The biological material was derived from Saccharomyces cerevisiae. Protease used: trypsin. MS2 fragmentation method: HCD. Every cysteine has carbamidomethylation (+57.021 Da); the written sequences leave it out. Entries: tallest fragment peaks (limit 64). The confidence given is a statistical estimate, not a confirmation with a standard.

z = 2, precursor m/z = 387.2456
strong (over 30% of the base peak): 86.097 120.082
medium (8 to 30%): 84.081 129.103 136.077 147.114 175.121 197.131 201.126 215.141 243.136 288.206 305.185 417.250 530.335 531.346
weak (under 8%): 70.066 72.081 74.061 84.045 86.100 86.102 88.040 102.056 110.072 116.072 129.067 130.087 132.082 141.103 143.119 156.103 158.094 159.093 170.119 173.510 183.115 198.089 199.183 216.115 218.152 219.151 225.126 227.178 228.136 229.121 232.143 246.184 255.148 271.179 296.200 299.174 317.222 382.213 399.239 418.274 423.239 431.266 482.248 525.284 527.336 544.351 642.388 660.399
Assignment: LELLSAK (good); else LEILSAK (speculative)
The I/L forms fit the peaks equally well.
Molecular formula: C35H64N8O11; Precursor mass error: +9.3 ppm; Bonds covered: 6 of 6; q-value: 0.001; Precursor neutral mass: 772.477 Da; Residues whose order the peaks leave open: none
Fragment ions (top candidate):
  147.114 y1
  218.152 y2
  305.185 y3
  418.274 y4
  660.399 y6
  243.136 b2
  129.103 y1-18
  130.087 y1-17
  201.126 y2-17
  642.388 y6-18
  225.126 b2-18
  215.141 a2
  199.183 int(LL-28)
  227.178 int(LL)
  84.045 immonium E-18
  84.081 immonium K-17
  86.097 immonium L/I
  102.056 immonium E